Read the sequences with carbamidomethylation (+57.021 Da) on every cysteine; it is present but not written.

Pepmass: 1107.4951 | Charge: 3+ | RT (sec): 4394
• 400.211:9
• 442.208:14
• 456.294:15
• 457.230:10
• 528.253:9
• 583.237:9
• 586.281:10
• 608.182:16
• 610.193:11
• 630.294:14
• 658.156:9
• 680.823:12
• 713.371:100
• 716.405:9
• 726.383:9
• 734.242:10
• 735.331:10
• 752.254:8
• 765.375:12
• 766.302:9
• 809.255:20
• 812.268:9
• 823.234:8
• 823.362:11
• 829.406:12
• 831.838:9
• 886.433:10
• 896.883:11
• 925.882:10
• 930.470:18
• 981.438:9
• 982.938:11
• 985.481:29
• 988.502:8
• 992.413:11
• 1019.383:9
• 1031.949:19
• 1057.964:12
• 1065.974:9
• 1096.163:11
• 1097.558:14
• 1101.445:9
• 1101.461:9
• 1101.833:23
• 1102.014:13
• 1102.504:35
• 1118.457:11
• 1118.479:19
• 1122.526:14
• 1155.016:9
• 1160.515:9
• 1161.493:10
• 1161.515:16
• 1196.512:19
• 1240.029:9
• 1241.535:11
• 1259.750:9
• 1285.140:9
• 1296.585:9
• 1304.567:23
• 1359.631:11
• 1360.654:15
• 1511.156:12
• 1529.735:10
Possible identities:
- STCSGDSGGPLVCDGVLQ(deam)GITSWGSQPCALPR (confidence 70%)
- STCSGDSGGPLVCDGVLQGITSWGSQPCALPR via the M+1 peak (confidence 10%)
A deamidated peptide is hard to tell from a heavier isotope of the unmodified one.
Neutral mass: 3319.463 Da
Ions assigned (best match): [(713.371, "y6"), (985.481, "y9"), (1101.833, "prec-17^3+"), (809.255, "b9"), (1118.479, "b12"), (608.182, "b6"), (456.294, "y4"), (442.208, "int(PCAL)"), (1102.014, "y20^2+"), (765.375, "y14^2+"), (1359.631, "y12"), (586.281, "y10^2+"), (734.242, "b8-18"), (1529.735, "y14"), (886.433, "y16^2+"), (1019.383, "b11"), (1285.140, "y24^2+"), (752.254, "b8")]

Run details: Conditions of this sample: organism: Macaca fascicularis; material: sperm. The peptides result from digestion with trypsin. Instrument | timsTOF Pro.